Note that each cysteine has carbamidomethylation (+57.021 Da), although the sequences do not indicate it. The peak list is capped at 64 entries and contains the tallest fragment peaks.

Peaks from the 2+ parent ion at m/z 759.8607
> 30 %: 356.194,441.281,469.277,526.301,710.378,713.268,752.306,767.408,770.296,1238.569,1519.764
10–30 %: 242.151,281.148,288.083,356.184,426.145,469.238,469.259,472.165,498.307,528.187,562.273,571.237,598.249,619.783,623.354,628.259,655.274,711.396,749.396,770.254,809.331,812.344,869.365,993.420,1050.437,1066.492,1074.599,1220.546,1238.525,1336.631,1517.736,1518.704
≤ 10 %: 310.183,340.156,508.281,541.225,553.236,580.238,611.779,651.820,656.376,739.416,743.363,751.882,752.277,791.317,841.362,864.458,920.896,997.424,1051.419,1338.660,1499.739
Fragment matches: b_2 (242.151) | y_2 (281.148) | DGD internal (288.083) | b_4 (356.194) | a_5 (441.281) | b_5 (469.277) | PSDGD internal (472.165) | a_6 (498.307) | b_6 (526.301) | PSGPSD internal (541.225) | PSDGDV internal (571.237) | b_7 (623.354) | b_8 (710.378) | a_9 (739.416) | b_9-H2O (749.396) | y_7 (752.306) | b_9 (767.408) | y_8-H2O (791.317) | y_8 (809.331) | b_10 (864.458) | y_10 (993.420) | y_11 (1050.437) | y_13 (1220.546) | b_14 (1238.569) | p (1518.704)
Shortlist: {"IQGGIGPSGPSDGDVY": "high"}
Chemical formula: C65H99N17O25
Monoisotopic mass: 1517.6998 Da
Precursor error: +4.6 ppm
Bond coverage: 10 of 15
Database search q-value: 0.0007
Order not fixed by the main ion series: I1-Q2, S11-D14, V15-Y16

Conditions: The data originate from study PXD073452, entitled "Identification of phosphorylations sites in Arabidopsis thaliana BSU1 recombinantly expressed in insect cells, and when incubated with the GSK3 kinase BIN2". Material from Arabidopsis thaliana was analysed. Proteins were subjected to digestion with chymotrypsin.